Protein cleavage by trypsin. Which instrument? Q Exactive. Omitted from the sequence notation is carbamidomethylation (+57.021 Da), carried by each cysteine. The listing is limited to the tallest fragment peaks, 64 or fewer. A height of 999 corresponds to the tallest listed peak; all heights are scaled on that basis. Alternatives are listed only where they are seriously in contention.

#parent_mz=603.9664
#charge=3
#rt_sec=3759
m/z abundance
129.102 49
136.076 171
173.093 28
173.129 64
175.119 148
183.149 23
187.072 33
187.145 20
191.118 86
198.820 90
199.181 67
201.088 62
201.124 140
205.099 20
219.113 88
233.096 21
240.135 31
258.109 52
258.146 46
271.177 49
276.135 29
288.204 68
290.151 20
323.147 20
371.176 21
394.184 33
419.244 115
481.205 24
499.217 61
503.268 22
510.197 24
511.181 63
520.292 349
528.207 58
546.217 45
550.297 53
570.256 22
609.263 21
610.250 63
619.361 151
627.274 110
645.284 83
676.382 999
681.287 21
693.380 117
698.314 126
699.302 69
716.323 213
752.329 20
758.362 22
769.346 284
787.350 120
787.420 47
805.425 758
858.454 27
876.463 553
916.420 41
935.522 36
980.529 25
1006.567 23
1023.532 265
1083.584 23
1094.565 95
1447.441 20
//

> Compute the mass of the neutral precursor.
1808.877 Da = 3 × (m/z − 1.00728).

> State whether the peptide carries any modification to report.
No, there is none to report.

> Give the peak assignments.
internal AE-28 173.093, internal VT-28 173.129, y1 175.119, internal EG 187.072, internal AF-28 191.118, internal AE 201.088, internal VT 201.124, internal TM-28 205.099, internal AF 219.113, internal TM 233.096, internal SVA-18 240.135, internal AEG 258.109, internal SVA 258.146, y2-17 271.177, y2 288.204, internal AAF 290.151, y3 419.244, y4-17 503.268, y4 520.292, b6-18 528.207, b6 546.217, y5 619.361, b7-18 627.274, b7 645.284, y6 676.382, b8-18 698.314, b8-17 699.302, b8 716.323, b9-18 769.346, y7-18 787.420, y7 805.425, y8-18 858.454, y8 876.463, b10-18 916.420, y9 1023.532, y10 1094.565

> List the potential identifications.
1. QSEGGSVAAFAEGVTMIR | 99%

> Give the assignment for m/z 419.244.
The signal at m/z 419.244 corresponds to y3, namely the last 3 residues (MIR), charge 1+.

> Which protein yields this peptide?
Protein GrpE (grpE, A0A0B7GTD2, Treponema phagedenis), residues 114 to 131.

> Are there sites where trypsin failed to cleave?
It has none.